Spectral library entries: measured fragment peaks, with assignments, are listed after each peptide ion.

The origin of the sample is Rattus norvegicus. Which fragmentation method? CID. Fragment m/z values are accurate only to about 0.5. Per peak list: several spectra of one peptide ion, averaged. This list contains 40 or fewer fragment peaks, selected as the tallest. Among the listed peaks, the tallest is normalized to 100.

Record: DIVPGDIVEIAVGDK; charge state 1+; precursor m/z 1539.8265
482.4|5
489.3|6
593.2|6
602.4|10 (y6)
611.3|15
724.3|17
731.4|10 (y7)
795.4|18
821.3|6
830.5|7 (y8)
839.3|9
892.4|5
894.4|16
910.5|7 (a9)
938.4|10 (b9)
943.6|27 (y9)
944.6|8 (y9 isotope)
952.5|7
1009.5|11
1023.3|9
1033.4|5 (b10-H2O)
1051.5|19 (b10)
1052.4|6 (b10 isotope)
1066.4|15
1104.5|8 (b11-H2O)
1122.5|31 (b11)
1123.6|11 (b11 isotope)
1194.5|7
1212.7|100 (y12)
1213.6|32 (y12 isotope)
1221.6|18 (b12)
1222.5|6 (b12 isotope)
1311.7|14 (y13)
1312.7|6 (y13 isotope)
1393.5|5
1424.7|71 (y14)
1425.8|33 (y14 isotope)
1521.6|25
1522.7|54 (prec-NH3)
1523.8|27
Match confidence: near certain, 99%